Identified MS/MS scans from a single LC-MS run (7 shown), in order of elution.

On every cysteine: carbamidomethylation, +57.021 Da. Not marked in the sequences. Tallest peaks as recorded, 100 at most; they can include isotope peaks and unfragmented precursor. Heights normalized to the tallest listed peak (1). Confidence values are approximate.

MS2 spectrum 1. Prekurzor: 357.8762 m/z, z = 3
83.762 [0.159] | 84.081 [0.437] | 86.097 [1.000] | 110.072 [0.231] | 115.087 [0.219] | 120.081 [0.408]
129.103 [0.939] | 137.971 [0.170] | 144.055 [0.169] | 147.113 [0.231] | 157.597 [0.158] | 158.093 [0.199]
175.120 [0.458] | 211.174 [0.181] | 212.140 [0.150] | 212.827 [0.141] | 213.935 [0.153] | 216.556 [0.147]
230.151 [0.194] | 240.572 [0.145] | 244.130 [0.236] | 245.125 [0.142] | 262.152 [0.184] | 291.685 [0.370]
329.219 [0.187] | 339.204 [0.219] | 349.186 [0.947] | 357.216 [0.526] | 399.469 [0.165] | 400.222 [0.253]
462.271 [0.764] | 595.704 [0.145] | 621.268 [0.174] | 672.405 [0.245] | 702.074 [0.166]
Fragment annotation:
- 175.120: y1
- 262.152: y2
- 349.186: y3
- 462.271: y4
- 672.405: y6
- 400.222: b4
- 158.093: y1-NH3
- 245.125: y2-NH3
- 129.103: a2
- 244.130: internal-KD
- 84.081: imm(K-NH3)
- 86.097: imm(L/I)
Proposed sequence: VGKDPLLSSR 99%
Modifications: none
Calculated monoisotopic mass: 1070.6084 Da
Mass error: -1.5 ppm
Share of listed intensity explained: 55%

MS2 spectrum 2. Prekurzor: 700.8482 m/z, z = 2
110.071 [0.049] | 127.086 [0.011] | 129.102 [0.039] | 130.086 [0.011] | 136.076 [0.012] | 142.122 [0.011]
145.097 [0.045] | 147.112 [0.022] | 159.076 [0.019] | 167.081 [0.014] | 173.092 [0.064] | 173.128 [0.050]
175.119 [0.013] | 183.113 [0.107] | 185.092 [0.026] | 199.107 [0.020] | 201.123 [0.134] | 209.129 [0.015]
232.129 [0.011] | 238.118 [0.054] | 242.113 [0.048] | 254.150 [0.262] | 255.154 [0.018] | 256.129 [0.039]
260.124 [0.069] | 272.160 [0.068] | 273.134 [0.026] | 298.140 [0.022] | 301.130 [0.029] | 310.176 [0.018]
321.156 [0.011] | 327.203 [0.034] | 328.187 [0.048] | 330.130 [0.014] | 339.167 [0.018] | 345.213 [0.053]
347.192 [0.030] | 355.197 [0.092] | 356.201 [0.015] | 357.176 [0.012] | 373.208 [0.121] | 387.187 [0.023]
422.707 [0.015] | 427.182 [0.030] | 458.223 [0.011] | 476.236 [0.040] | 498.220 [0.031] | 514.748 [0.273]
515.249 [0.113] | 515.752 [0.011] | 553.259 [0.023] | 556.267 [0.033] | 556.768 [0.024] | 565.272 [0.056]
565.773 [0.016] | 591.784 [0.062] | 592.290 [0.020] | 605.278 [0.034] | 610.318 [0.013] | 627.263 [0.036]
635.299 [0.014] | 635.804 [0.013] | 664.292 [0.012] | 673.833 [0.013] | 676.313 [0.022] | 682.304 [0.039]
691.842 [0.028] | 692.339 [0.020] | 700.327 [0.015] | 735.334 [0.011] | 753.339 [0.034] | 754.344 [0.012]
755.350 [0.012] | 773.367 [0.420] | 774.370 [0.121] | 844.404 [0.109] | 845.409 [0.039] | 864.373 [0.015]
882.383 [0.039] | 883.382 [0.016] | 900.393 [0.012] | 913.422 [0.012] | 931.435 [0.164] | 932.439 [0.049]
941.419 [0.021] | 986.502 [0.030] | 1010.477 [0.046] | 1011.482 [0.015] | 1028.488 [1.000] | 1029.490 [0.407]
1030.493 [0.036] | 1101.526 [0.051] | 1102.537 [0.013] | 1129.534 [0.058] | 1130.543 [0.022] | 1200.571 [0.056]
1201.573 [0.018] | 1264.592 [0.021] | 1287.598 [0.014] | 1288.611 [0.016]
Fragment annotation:
- 147.112: y1
- 347.192: y3
- 476.236: y4
- 605.278: y5
- 676.313: y6
- 773.367: y7
- 387.187: y7 2+
- 844.404: y8
- 422.707: y8 2+
- 931.435: y9
- 1028.488: y10
- 514.748: y10 2+
- 1129.534: y11
- 565.272: y11 2+
- 1200.571: y12
- 1287.598: y13
- 201.123: b2
- 272.160: b3
- 373.208: b4
- 129.102: y1-H2O
- 130.086: y1-NH3
- 458.223: y4-H2O
- 755.350: y7-H2O
- 913.422: y9-H2O
- 1010.477: y10-H2O
- 556.267: y11-H2O 2+
- 591.784: y12-H2O 2+
- 635.299: y13-H2O 2+
- 183.113: b2-H2O
- 254.150: b3-H2O
- 355.197: b4-H2O
- 610.318: b7-H2O
- 173.128: a2
- 345.213: a4
- 691.842: parent-H2O 2+
- 145.097: internal-AT-CO
- 159.076: internal-SA
- 167.081: internal-PS-H2O
- 173.092: internal-AT
- 185.092: internal-PS
- 199.107: internal-TP
- 238.118: internal-PSA-H2O
- 242.113: internal-SAT-H2O
- 256.129: internal-PSA
- 260.124: internal-SAT
- 298.140: internal-PAE
- 330.130: internal-AEE
- 357.176: internal-SATP
- 427.182: internal-PAEE
- 498.220: internal-PAEEA
- 553.259: internal-PSAPAE
- 627.263: internal-PAEEAE
- 255.154: b3-H2O isotope
- 356.201: b4-H2O isotope
- 515.249: y10 2+ isotope
- 515.752: y10 2+ 2nd isotope
- 556.768: y11-H2O 2+ isotope
- 565.773: y11 2+ isotope
- 592.290: y12-H2O 2+ isotope
- 635.804: y13-H2O 2+ isotope
- 692.339: parent-H2O 2+ isotope
- 774.370: y7 isotope
- 845.409: y8 isotope
- 932.439: y9 isotope
- 1011.482: y10-H2O isotope
- 1029.490: y10 isotope
- 1030.493: y10 2nd isotope
- 1130.543: y11 isotope
- 1201.573: y12 isotope
- 1288.611: y13 isotope
Proposed sequence: LSATPSAPAEEAEK 99%
Modifications: none
Calculated monoisotopic mass: 1399.6831 Da
Mass error: -0.9 ppm
Share of listed intensity explained: 88%

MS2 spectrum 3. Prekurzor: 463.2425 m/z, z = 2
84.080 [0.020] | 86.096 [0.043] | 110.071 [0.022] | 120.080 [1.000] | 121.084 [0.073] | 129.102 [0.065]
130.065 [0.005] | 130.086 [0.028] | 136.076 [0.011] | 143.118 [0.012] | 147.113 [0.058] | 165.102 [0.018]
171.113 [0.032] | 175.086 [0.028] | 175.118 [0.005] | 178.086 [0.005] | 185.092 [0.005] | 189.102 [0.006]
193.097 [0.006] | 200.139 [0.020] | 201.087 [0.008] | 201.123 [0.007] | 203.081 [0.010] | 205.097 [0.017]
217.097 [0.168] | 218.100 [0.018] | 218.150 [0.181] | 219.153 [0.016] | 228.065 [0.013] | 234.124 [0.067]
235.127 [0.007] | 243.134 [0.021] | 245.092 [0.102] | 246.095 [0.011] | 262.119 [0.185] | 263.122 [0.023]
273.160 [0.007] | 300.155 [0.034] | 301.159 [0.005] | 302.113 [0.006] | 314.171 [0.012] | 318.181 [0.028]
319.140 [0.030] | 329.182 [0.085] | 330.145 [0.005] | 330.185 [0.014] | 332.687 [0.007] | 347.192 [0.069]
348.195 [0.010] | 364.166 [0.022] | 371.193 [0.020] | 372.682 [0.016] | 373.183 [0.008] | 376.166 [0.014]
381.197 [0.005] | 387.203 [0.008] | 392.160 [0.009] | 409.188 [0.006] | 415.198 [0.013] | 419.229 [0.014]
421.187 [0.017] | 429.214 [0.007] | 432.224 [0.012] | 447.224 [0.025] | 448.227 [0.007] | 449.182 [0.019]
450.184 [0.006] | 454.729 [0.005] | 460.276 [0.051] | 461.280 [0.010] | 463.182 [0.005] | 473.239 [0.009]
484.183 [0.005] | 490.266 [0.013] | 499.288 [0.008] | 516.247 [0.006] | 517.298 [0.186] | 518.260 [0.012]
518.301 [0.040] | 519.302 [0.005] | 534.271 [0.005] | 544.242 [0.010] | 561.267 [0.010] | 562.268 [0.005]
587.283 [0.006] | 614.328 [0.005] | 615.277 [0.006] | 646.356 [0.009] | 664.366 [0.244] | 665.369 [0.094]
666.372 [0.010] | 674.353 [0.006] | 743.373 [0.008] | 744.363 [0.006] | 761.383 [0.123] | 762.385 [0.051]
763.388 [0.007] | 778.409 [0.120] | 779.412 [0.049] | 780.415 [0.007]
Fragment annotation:
- 147.113: y1
- 218.150: y2
- 347.192: y3
- 460.276: y4
- 517.298: y5
- 664.366: y6
- 332.687: y6 2+
- 778.409: y7
- 262.119: b2
- 409.188: b3
- 129.102: y1-H2O
- 130.086: y1-NH3
- 200.139: y2-H2O
- 201.123: y2-NH3
- 329.182: y3-H2O
- 499.288: y5-H2O
- 646.356: y6-H2O
- 761.383: y7-NH3
- 245.092: b2-NH3
- 392.160: b3-NH3
- 449.182: b4-NH3
- 234.124: a2
- 454.729: parent-NH3 2+
- 143.118: internal-GL-CO
- 171.113: internal-GL
- 201.087: internal-EA
- 205.097: internal-FG
- 243.134: internal-LE
- 300.155: internal-GLE
- 314.171: internal-LEA
- 318.181: internal-FGL
- 319.140: internal-NFG
- 371.193: internal-GLEA
- 432.224: internal-NFGL
- 447.224: internal-FGLE
- 84.080: imm(K-NH3)
- 86.096: imm(L/I)
- 120.080: imm(F)
- 121.084: imm(F) isotope
- 219.153: y2 isotope
- 235.127: a2 isotope
- 246.095: b2-NH3 isotope
- 263.122: b2 isotope
- 301.159: internal-GLE isotope
- 330.185: y3-H2O isotope
- 348.195: y3 isotope
- 448.227: internal-FGLE isotope
- 450.184: b4-NH3 isotope
- 461.280: y4 isotope
- 518.301: y5 isotope
- 519.302: y5 2nd isotope
- 665.369: y6 isotope
- 666.372: y6 2nd isotope
- 762.385: y7-NH3 isotope
- 763.388: y7-NH3 2nd isotope
- 779.412: y7 isotope
- 780.415: y7 2nd isotope
Proposed sequence: FNFGLEAK 99%
Modifications: none
Calculated monoisotopic mass: 924.4705 Da
Mass error: -0.1 ppm
Share of listed intensity explained: 85%

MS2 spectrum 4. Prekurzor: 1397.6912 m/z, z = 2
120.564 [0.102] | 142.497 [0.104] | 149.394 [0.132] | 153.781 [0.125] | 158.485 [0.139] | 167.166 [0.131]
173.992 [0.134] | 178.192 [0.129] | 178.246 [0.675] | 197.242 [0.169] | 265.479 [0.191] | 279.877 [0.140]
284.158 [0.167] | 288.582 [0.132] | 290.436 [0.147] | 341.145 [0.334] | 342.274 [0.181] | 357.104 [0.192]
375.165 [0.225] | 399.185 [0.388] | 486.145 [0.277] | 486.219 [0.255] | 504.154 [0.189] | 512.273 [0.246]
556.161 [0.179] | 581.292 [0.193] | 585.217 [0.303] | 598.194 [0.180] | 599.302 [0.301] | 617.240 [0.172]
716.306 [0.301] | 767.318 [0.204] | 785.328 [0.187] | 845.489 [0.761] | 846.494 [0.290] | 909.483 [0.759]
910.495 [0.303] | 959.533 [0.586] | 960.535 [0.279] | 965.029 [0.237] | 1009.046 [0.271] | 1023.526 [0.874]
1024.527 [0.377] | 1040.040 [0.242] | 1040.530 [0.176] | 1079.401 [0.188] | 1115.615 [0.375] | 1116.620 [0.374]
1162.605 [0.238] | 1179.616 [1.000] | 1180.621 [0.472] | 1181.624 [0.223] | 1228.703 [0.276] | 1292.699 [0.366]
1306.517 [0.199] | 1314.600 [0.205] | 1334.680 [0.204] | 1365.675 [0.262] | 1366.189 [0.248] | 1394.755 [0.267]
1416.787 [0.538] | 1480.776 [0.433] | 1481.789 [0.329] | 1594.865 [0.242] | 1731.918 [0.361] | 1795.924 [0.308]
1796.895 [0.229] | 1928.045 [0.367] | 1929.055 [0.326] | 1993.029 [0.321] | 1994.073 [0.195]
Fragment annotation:
- 909.483: y7
- 1023.526: y8
- 1179.616: y10
- 1292.699: y11
- 1480.776: y13
- 1795.924: y16
- 1040.040: y19 2+
- 617.240: b6
- 716.306: b7
- 1314.600: b13
- 845.489: y7-CH4SO
- 959.533: y8-CH4SO
- 1115.615: y10-CH4SO
- 1228.703: y11-CH4SO
- 1416.787: y13-CH4SO
- 1731.918: y16-CH4SO
- 1928.045: y18-CH4SO
- 785.328: b8-H2O
- 284.158: internal-VSP
- 375.165: internal-PNY
- 399.185: internal-PVSD
- 512.273: internal-PVSDI
- 599.302: internal-PVSDIS
- 846.494: y7-CH4SO isotope
- 960.535: y8-CH4SO isotope
- 1024.527: y8 isotope
- 1116.620: y10-CH4SO isotope
- 1180.621: y10 isotope
- 1181.624: y10 2nd isotope
- 1481.789: y13 isotope
- 1929.055: y18-CH4SO isotope
Proposed sequence: IEDDGSVSPVSDISTLGVNPNYLM(+15.99)KK 90%
Modifications: oxidation on M24
Calculated monoisotopic mass: 2793.3742 Da
Mass error: -2.3 ppm
Share of listed intensity explained: 59%

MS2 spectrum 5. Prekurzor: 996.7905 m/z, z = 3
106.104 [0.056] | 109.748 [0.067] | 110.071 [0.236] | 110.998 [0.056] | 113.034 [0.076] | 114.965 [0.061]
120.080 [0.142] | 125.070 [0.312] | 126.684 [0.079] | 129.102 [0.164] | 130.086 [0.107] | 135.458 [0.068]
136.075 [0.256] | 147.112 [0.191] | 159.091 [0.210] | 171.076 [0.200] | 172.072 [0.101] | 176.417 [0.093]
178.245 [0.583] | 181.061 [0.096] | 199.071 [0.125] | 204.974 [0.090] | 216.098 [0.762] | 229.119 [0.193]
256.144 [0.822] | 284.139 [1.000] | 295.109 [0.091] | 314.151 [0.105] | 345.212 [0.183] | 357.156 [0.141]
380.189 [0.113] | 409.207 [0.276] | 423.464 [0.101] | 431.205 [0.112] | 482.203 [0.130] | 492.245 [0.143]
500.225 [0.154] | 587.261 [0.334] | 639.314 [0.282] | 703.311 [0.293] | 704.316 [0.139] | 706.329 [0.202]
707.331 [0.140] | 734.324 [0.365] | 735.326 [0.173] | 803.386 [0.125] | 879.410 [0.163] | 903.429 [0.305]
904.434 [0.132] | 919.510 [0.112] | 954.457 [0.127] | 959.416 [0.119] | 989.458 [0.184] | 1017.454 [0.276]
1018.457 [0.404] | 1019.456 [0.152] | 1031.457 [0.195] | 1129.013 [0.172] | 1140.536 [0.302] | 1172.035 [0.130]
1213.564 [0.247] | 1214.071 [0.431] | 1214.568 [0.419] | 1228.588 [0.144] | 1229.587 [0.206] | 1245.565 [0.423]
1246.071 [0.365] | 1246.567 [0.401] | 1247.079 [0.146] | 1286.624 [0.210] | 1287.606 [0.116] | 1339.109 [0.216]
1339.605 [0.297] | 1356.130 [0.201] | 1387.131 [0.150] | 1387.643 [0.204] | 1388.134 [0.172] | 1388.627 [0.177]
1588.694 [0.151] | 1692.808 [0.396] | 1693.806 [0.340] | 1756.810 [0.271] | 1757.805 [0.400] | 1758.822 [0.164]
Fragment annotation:
- 147.112: y1
- 409.207: y3
- 703.311: y5
- 903.429: y7
- 1018.457: y8
- 1228.588: y10
- 1756.810: y16
- 1172.035: y21 2+
- 1245.565: y22 2+
- 1387.131: y24 2+
- 216.098: b2
- 129.102: y1-H2O
- 130.086: y1-NH3
- 492.245: y4-CH4SO
- 639.314: y5-CH4SO
- 954.457: y8-CH4SO
- 1692.808: y16-CH4SO
- 1213.564: y22-CH4SO 2+
- 199.071: b2-NH3
- 482.203: b4-NH3
- 431.205: internal-PWF
- 500.225: internal-SQFH
- 110.071: imm(H)
- 120.080: imm(F)
- 159.091: imm(W)
- 704.316: y5 isotope
- 904.434: y7 isotope
- 1019.456: y8 isotope
- 1214.071: y22-CH4SO 2+ isotope
- 1214.568: y22-CH4SO 2+ 2nd isotope
- 1229.587: y10 isotope
- 1246.071: y22 2+ isotope
- 1246.567: y22 2+ 2nd isotope
- 1247.079: y22 2+ 3rd isotope
- 1387.643: y24 2+ isotope
- 1388.134: y24 2+ 2nd isotope
- 1388.627: y24 2+ 3rd isotope
- 1693.806: y16-CH4SO isotope
- 1757.805: y16 isotope
- 1758.822: y16 2nd isotope
Proposed sequence: TNPWFSSQFHPEASSGPIDTVFM(+15.99)FDK 90%
Modifications: oxidation on M23
Calculated monoisotopic mass: 2987.3436 Da
Mass error: +2.0 ppm
Share of listed intensity explained: 52%

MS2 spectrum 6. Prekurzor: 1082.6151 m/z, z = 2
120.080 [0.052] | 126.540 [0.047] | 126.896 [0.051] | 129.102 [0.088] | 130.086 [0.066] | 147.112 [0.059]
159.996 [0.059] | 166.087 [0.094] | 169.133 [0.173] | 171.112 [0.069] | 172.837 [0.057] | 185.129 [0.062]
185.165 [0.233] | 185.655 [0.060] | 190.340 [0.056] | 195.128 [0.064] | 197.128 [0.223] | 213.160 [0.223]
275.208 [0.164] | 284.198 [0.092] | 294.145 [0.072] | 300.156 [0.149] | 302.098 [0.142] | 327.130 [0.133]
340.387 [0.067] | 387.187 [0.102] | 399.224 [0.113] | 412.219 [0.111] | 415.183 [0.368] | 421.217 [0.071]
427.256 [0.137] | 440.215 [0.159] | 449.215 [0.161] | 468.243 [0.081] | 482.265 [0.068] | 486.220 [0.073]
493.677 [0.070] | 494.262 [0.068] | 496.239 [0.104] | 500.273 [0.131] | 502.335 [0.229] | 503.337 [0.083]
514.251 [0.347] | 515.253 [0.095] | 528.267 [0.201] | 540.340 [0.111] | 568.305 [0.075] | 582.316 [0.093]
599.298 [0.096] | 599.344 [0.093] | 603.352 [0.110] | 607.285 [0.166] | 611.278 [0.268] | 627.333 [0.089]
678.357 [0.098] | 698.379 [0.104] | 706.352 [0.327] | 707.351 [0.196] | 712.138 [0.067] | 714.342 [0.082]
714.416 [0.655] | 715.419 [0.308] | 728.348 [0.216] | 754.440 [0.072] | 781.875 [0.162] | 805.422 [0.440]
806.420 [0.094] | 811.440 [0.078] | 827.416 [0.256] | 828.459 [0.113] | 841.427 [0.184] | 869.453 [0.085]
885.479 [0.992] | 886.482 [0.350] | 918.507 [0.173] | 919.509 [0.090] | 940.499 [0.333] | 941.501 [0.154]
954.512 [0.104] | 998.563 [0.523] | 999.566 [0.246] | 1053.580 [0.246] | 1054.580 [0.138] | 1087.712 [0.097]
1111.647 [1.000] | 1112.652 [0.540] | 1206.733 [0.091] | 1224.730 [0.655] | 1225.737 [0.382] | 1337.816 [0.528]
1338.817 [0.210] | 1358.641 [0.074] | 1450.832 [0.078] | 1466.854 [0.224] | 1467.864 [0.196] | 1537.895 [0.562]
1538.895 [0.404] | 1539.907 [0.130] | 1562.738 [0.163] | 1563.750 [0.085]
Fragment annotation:
- 147.112: y1
- 275.208: y2
- 502.335: y4
- 714.416: y6
- 828.459: y7
- 885.479: y8
- 998.563: y9
- 1111.647: y10
- 1224.730: y11
- 1337.816: y12
- 1466.854: y13
- 1537.895: y14
- 213.160: b2
- 284.198: b3
- 399.224: b4
- 514.251: b5
- 627.333: b6
- 698.379: b7
- 827.416: b8
- 940.499: b9
- 1053.580: b10
- 129.102: y1-H2O
- 130.086: y1-NH3
- 496.239: b5-H2O
- 185.165: a2
- 599.344: a6
- 171.112: internal-IG
- 185.129: internal-LA
- 300.156: internal-LAD
- 302.098: internal-ADD
- 327.130: internal-NPD
- 415.183: internal-LADD
- 427.256: internal-IAEL
- 440.215: internal-PDNI
- 503.337: y4 isotope
- 515.253: b5 isotope
- 715.419: y6 isotope
- 886.482: y8 isotope
- 941.501: b9 isotope
- 999.566: y9 isotope
- 1054.580: b10 isotope
- 1112.652: y10 isotope
- 1225.737: y11 isotope
- 1338.817: y12 isotope
- 1467.864: y13 isotope
- 1538.895: y14 isotope
- 1539.907: y14 2nd isotope
Proposed sequence: VLADDIAELILIGNPDNIKK 99%
Modifications: none
Calculated monoisotopic mass: 2163.2151 Da
Mass error: +0.3 ppm
Share of listed intensity explained: 67%

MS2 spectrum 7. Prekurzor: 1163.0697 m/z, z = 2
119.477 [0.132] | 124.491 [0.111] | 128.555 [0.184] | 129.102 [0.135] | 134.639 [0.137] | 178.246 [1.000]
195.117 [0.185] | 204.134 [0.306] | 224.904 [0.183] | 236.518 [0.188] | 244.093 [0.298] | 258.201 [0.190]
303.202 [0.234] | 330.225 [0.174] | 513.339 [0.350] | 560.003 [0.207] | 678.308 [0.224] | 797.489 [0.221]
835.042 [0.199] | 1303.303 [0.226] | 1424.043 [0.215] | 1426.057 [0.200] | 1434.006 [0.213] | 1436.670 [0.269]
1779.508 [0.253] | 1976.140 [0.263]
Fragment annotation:
- 204.134: y2
- 303.202: y3
- 513.339: y5
- 244.093: b2
- 678.308: b6
- 129.102: y1-H2O
Proposed sequence: DQITGYLVDNDGM(+15.99)INFPIVGK 90%
Modifications: oxidation on M13
Calculated monoisotopic mass: 2324.1358 Da
Mass error: -4.7 ppm
Share of listed intensity explained: 25%

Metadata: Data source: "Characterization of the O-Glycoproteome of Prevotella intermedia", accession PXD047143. organism=Prevotella intermedia ATCC 25611 = DSM 20706. Sample details: strain: ATCC 25611. Protease for the digest: trypsin. The experiment used Orbitrap Fusion Lumos as its mass spectrometer.